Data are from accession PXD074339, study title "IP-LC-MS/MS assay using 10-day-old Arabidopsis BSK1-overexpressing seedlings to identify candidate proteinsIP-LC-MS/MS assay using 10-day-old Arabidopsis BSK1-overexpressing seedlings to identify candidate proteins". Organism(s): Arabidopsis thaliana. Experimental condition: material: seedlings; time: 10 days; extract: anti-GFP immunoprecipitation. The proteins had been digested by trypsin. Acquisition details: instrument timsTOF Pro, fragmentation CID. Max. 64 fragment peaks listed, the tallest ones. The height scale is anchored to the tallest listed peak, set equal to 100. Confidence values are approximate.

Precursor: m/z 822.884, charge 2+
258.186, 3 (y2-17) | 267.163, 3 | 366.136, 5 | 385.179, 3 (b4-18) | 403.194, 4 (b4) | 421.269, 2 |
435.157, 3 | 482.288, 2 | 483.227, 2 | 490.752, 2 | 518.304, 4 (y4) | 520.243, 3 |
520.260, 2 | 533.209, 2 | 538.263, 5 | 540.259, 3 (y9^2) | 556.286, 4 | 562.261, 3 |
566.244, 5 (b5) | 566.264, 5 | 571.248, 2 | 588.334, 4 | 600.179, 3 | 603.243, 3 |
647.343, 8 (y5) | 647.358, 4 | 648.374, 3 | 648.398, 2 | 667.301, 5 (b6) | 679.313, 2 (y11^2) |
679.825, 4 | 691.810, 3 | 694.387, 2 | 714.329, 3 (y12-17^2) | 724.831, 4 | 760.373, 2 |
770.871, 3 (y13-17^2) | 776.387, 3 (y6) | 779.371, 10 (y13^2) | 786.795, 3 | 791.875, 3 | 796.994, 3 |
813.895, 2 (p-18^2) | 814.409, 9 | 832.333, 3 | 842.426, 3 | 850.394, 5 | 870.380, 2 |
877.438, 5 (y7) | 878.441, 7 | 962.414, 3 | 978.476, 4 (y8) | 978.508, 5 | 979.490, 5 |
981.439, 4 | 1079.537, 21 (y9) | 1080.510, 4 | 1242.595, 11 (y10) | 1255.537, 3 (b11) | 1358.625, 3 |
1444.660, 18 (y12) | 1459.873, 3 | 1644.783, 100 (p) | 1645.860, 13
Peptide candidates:
* SLSDYTTTEEQDKK (99%)
Modifications: none
Monoisotopic mass: 1643.7526 Da
Explained intensity: 58%
Order not shown by the fragments: D12-K14